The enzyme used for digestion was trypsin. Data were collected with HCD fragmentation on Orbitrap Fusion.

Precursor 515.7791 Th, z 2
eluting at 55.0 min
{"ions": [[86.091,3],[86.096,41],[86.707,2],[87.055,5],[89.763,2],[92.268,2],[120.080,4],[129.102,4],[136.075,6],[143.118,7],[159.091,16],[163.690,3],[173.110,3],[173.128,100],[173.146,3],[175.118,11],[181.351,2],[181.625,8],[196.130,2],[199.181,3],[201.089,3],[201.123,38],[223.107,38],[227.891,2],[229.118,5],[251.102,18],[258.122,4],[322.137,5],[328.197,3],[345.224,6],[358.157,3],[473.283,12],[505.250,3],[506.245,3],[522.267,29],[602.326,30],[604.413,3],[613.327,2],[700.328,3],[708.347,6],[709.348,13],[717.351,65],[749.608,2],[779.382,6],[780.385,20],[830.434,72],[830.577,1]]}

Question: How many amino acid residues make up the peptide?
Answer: It has 9 residues.

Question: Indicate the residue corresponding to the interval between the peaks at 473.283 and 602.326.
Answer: Subtraction gives 129.043, which matches the residue mass of glutamate (E) (129.043).

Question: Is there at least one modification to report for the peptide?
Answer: No reportable modification.

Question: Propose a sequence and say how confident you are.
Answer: {"SLLDEQGLR": "high"}

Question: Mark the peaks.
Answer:
- y(1) +R, 175.118
- y(3) +GL, 345.224
- y(4) +Q, 473.283
- y(5) +E, 602.326
- y(6) +D, 717.351
- y(7) +L, 830.434
- b(2) +SL, 201.123
- y(3)-NH3, 328.197
- y(6)-NH3, 700.328
- a(2), 173.128
- internal-LD, 229.118
- internal-LDE, 358.157
- immonium L/I, 86.096